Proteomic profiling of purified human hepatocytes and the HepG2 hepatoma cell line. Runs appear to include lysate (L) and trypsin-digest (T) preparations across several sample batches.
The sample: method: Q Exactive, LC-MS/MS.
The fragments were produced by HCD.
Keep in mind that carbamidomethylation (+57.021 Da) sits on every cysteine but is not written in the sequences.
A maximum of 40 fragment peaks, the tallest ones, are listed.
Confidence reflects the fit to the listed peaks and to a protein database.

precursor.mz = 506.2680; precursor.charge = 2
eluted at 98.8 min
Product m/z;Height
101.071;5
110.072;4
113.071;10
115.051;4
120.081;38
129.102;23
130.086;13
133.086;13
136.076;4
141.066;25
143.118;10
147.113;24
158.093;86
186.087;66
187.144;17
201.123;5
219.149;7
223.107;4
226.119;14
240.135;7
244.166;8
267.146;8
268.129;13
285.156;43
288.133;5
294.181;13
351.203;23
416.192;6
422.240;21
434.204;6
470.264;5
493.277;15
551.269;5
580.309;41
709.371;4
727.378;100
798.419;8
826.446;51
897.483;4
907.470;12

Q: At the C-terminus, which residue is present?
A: Lysine, written K.

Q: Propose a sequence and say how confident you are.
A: NAVFSAAGFK
ID confidence: firm

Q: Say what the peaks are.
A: 727.378 y7; 158.093 a2; 186.087 b2; 826.446 y8; 285.156 b3; 580.309 y6; 120.081 imm(F); 147.113 y1; 351.203 y3; 129.102 y1-H2O; 422.240 y4; 493.277 y5; 294.181 y2; 268.129 b3-NH3; 130.086 y1-NH3; 267.146 b3-H2O; 897.483 y9; 709.371 y7-H2O

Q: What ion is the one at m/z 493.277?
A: The m/z 493.277 peak is y5, meaning the last 5 residues (AAGFK), charge 1+.

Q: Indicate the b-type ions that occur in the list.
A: b2 and b3.

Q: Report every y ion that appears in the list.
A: y1, y2, y3, y4, y5, y6, y7, y8 and y9.